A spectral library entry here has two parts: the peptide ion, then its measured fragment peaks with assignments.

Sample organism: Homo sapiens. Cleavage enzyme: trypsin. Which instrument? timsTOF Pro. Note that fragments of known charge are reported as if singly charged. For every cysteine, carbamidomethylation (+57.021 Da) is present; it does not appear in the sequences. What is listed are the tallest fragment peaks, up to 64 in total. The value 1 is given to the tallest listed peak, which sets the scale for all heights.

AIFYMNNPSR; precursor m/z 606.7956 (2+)
Peak: 881.395, Intensity: 1.00 <y(7)>;
Peak: 718.332, Intensity: 0.94 <y(6)>;
Peak: 1028.464, Intensity: 0.88 <y(8)>;
Peak: 1211.578, Intensity: 0.53;
Peak: 587.289, Intensity: 0.28 <y(5)>;
Peak: 1175.578, Intensity: 0.18;
Peak: 830.419, Intensity: 0.15;
Peak: 717.337, Intensity: 0.15;
Peak: 332.194, Intensity: 0.13 <b(3)>;
Peak: 359.202, Intensity: 0.12 <y(3)>;
Peak: 283.143, Intensity: 0.12 <int(FY-CO)>;
Peak: 795.445, Intensity: 0.11;
Peak: 807.404, Intensity: 0.10;
Peak: 473.247, Intensity: 0.09 <y(4)>;
Peak: 1000.539, Intensity: 0.09;
Peak: 915.455, Intensity: 0.09;
Peak: 1195.526, Intensity: 0.08;
Peak: 920.486, Intensity: 0.08;
Peak: 1215.648, Intensity: 0.08;
Peak: 975.503, Intensity: 0.07;
Peak: 671.367, Intensity: 0.07;
Peak: 914.466, Intensity: 0.06;
Peak: 988.497, Intensity: 0.06;
Peak: 701.303, Intensity: 0.06 <y(6)-NH3>;
Peak: 864.364, Intensity: 0.06 <y(7)-NH3>;
Peak: 342.178, Intensity: 0.06 <y(3)-NH3>;
Peak: 441.203, Intensity: 0.06 <y(7)++>;
Peak: 311.140, Intensity: 0.06 <int(FY)>;
Peak: 847.410, Intensity: 0.06;
Peak: 1167.557, Intensity: 0.06;
Peak: 456.221, Intensity: 0.06 <y(4)-NH3>;
Peak: 1021.547, Intensity: 0.05;
Peak: 699.457, Intensity: 0.05;
Peak: 513.205, Intensity: 0.05;
Peak: 1151.532, Intensity: 0.05;
Peak: 397.208, Intensity: 0.05;
Peak: 586.366, Intensity: 0.04;
Peak: 693.362, Intensity: 0.04;
Peak: 699.329, Intensity: 0.04;
Peak: 726.304, Intensity: 0.04;
Peak: 1195.632, Intensity: 0.04;
Peak: 1204.480, Intensity: 0.04;
Peak: 752.402, Intensity: 0.04;
Peak: 787.427, Intensity: 0.04;
Peak: 556.239, Intensity: 0.04;
Peak: 1420.704, Intensity: 0.04;
Peak: 549.252, Intensity: 0.03;
Peak: 461.175, Intensity: 0.03;
Peak: 538.350, Intensity: 0.03;
Peak: 991.572, Intensity: 0.03;
Peak: 496.796, Intensity: 0.03;
Peak: 834.423, Intensity: 0.03;
Peak: 1028.538, Intensity: 0.03;
Peak: 1001.435, Intensity: 0.03;
Peak: 922.493, Intensity: 0.03;
Peak: 380.159, Intensity: 0.03;
Peak: 457.206, Intensity: 0.03;
Peak: 441.266, Intensity: 0.03;
Peak: 786.411, Intensity: 0.03;
Peak: 800.342, Intensity: 0.03;
Peak: 487.260, Intensity: 0.03;
Peak: 1157.506, Intensity: 0.03;
Peak: 809.373, Intensity: 0.03;
Peak: 287.174, Intensity: 0.03
Match confidence: 99%

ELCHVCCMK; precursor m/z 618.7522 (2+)
Peak: 1218.488, Intensity: 1.00;
Peak: 1236.504, Intensity: 0.84 <precursor>;
Peak: 598.215, Intensity: 0.46 <y(4)>;
Peak: 697.286, Intensity: 0.33 <y(5)>;
Peak: 834.344, Intensity: 0.29 <y(6)>;
Peak: 994.374, Intensity: 0.20 <y(7)>;
Peak: 1235.689, Intensity: 0.20;
Peak: 799.320, Intensity: 0.16 <b(6)>;
Peak: 621.281, Intensity: 0.12 <b(5)-H2O>;
Peak: 494.213, Intensity: 0.11;
Peak: 489.679, Intensity: 0.11;
Peak: 403.168, Intensity: 0.10 <b(3)>;
Peak: 1090.393, Intensity: 0.09 <b(8)>;
Peak: 781.314, Intensity: 0.09 <b(6)-H2O>;
Peak: 522.209, Intensity: 0.09 <b(4)-H2O>;
Peak: 540.224, Intensity: 0.09 <b(4)>;
Peak: 836.349, Intensity: 0.09;
Peak: 959.345, Intensity: 0.08 <b(7)>;
Peak: 453.186, Intensity: 0.07;
Peak: 420.136, Intensity: 0.07 <int(VCC)>;
Peak: 615.810, Intensity: 0.07;
Peak: 554.232, Intensity: 0.06 <y(8)++>;
Peak: 418.177, Intensity: 0.06;
Peak: 438.183, Intensity: 0.06 <y(3)>;
Peak: 471.109, Intensity: 0.06;
Peak: 670.333, Intensity: 0.06;
Peak: 981.389, Intensity: 0.06;
Peak: 346.217, Intensity: 0.06;
Peak: 563.242, Intensity: 0.06;
Peak: 640.294, Intensity: 0.06;
Peak: 783.309, Intensity: 0.05;
Peak: 449.221, Intensity: 0.05;
Peak: 638.309, Intensity: 0.05;
Peak: 603.302, Intensity: 0.05;
Peak: 557.198, Intensity: 0.05 <int(CHVC)>;
Peak: 1025.436, Intensity: 0.05;
Peak: 755.333, Intensity: 0.04;
Peak: 323.156, Intensity: 0.04;
Peak: 816.360, Intensity: 0.04;
Peak: 717.220, Intensity: 0.04;
Peak: 688.225, Intensity: 0.04;
Peak: 263.142, Intensity: 0.04;
Peak: 851.322, Intensity: 0.04;
Peak: 389.167, Intensity: 0.04;
Peak: 310.146, Intensity: 0.04;
Peak: 458.141, Intensity: 0.04;
Peak: 754.428, Intensity: 0.04;
Peak: 559.207, Intensity: 0.04;
Peak: 941.355, Intensity: 0.04 <b(7)-H2O>;
Peak: 512.234, Intensity: 0.04;
Peak: 1110.509, Intensity: 0.04;
Peak: 757.266, Intensity: 0.03;
Peak: 400.162, Intensity: 0.03 <b(6)++>;
Peak: 833.259, Intensity: 0.03;
Peak: 1127.542, Intensity: 0.03;
Peak: 941.506, Intensity: 0.03;
Peak: 943.339, Intensity: 0.03;
Peak: 457.206, Intensity: 0.03;
Peak: 771.330, Intensity: 0.03 <a(6)>;
Peak: 237.133, Intensity: 0.03;
Peak: 335.168, Intensity: 0.03;
Peak: 748.370, Intensity: 0.03;
Peak: 489.190, Intensity: 0.03;
Peak: 298.094, Intensity: 0.03
Match confidence: 99%

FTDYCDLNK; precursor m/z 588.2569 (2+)
Peak: 927.391, Intensity: 1.00 <y(7)>;
Peak: 1028.438, Intensity: 0.66 <y(8)>;
Peak: 1177.578, Intensity: 0.65;
Peak: 649.300, Intensity: 0.46 <y(5)>;
Peak: 812.365, Intensity: 0.40 <y(6)>;
Peak: 619.311, Intensity: 0.22;
Peak: 1004.467, Intensity: 0.19;
Peak: 662.326, Intensity: 0.18;
Peak: 1175.511, Intensity: 0.12 <precursor>;
Peak: 374.238, Intensity: 0.12 <y(3)>;
Peak: 554.157, Intensity: 0.11 <int(DYCD)>;
Peak: 975.529, Intensity: 0.10;
Peak: 579.290, Intensity: 0.10;
Peak: 665.290, Intensity: 0.10;
Peak: 906.448, Intensity: 0.10;
Peak: 439.127, Intensity: 0.09 <int(DYC)>;
Peak: 651.286, Intensity: 0.09;
Peak: 703.412, Intensity: 0.09;
Peak: 531.783, Intensity: 0.08;
Peak: 908.420, Intensity: 0.08;
Peak: 961.478, Intensity: 0.08;
Peak: 795.350, Intensity: 0.08;
Peak: 917.471, Intensity: 0.06;
Peak: 494.237, Intensity: 0.06;
Peak: 1040.426, Intensity: 0.06;
Peak: 390.158, Intensity: 0.06;
Peak: 506.196, Intensity: 0.06;
Peak: 793.334, Intensity: 0.06;
Peak: 955.444, Intensity: 0.06;
Peak: 794.348, Intensity: 0.06 <y(6)-H2O>;
Peak: 567.225, Intensity: 0.05;
Peak: 907.411, Intensity: 0.05;
Peak: 473.237, Intensity: 0.05;
Peak: 556.315, Intensity: 0.05;
Peak: 285.156, Intensity: 0.05;
Peak: 664.293, Intensity: 0.05;
Peak: 604.337, Intensity: 0.05;
Peak: 465.748, Intensity: 0.05;
Peak: 381.204, Intensity: 0.05;
Peak: 466.628, Intensity: 0.05;
Peak: 1062.562, Intensity: 0.05;
Peak: 490.234, Intensity: 0.05;
Peak: 847.431, Intensity: 0.05;
Peak: 795.421, Intensity: 0.05;
Peak: 1001.535, Intensity: 0.05;
Peak: 563.254, Intensity: 0.04;
Peak: 389.153, Intensity: 0.04 <int(CDL)>;
Peak: 309.096, Intensity: 0.04;
Peak: 479.277, Intensity: 0.04;
Peak: 489.262, Intensity: 0.04 <y(4)>;
Peak: 467.202, Intensity: 0.04;
Peak: 361.155, Intensity: 0.04;
Peak: 1013.370, Intensity: 0.04;
Peak: 655.209, Intensity: 0.04;
Peak: 977.438, Intensity: 0.04;
Peak: 445.213, Intensity: 0.04;
Peak: 1038.421, Intensity: 0.04;
Peak: 722.369, Intensity: 0.04;
Peak: 315.167, Intensity: 0.04;
Peak: 667.240, Intensity: 0.04;
Peak: 1010.423, Intensity: 0.03 <y(8)-H2O>;
Peak: 705.336, Intensity: 0.03;
Peak: 339.205, Intensity: 0.03;
Peak: 288.155, Intensity: 0.03
Match confidence: 99%